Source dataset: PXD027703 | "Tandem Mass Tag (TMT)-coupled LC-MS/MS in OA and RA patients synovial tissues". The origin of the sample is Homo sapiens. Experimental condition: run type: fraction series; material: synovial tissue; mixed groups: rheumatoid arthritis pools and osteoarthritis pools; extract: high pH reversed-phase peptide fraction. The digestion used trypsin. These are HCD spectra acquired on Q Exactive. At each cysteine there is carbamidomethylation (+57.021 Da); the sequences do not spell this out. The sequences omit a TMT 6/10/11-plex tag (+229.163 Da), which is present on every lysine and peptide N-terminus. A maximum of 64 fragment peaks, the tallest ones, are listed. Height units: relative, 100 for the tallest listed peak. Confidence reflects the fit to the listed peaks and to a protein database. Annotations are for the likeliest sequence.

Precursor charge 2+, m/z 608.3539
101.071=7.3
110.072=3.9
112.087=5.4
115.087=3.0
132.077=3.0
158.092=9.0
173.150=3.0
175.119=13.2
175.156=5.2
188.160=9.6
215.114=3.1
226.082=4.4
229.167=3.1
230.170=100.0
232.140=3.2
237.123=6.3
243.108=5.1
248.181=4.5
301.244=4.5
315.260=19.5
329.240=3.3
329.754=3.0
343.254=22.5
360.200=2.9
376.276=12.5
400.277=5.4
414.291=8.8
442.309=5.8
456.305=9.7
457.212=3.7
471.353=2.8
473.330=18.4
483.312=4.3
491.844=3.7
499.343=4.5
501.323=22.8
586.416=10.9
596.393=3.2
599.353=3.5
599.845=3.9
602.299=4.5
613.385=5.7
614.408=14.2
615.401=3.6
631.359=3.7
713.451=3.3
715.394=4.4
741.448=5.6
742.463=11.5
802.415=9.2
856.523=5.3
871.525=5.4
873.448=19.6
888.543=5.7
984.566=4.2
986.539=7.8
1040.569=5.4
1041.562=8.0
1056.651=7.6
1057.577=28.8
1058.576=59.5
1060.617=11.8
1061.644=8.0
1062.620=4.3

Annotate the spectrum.
175.119 y1 +R, 232.140 y2 +G, 360.200 y3 +Q, 602.299 y5 +QN, 802.415 y7 +SI, 873.448 y8 +A, 343.254 b1 +L, 414.291 b2 +A, 501.323 b3 +S, 614.408 b4 +I, 742.463 b5 +Q, 984.566 b7 +NQ, 158.092 y1-NH3, 215.114 y2-NH3, 457.212 y4-NH3, 483.312 b3-H2O, 596.393 b4-H2O, 315.260 a1, 473.330 a3, 586.416 a4, 599.353 precursor-H2O++, 599.845 precursor-NH3++, 101.071 imm. Q, 112.087 imm. R-NH3, 230.170 intact tag

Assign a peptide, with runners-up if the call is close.
1. LASIQNQGR (confidence 99%)

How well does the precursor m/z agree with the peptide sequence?
From the calculated m/z, 608.3540, an error of -0.1 ppm follows.

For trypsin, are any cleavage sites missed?
Missed sites: 0.

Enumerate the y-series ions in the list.
y1, y2, y3, y5, y7 and y8.

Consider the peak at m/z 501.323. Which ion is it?
m/z 501.323 is due to b3, that is, the first 3 residues (LAS), charge 1+.